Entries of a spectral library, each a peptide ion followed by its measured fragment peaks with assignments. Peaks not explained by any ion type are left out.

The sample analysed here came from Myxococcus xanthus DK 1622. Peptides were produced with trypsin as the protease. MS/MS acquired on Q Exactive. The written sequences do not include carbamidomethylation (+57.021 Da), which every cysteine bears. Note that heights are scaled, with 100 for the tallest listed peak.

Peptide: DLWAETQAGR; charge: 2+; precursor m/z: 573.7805
(84.045, 9) [immonium E-H2O]
(86.097, 100) [immonium L/I]
(88.040, 8) [a1]
(101.071, 15) [immonium Q]
(102.055, 5) [immonium E]
(159.092, 75) [immonium W]
(175.119, 29) [y1]
(201.123, 39) [a2]
(229.117, 8) [b2]
(303.177, 5) [y3]
(415.199, 5) [b3]
(451.212, 6) [y8-NH3 2+]
(532.284, 18) [y5]
(661.326, 20) [y6]
(732.362, 40) [y7]
(918.441, 14) [y8]
Probability: 99%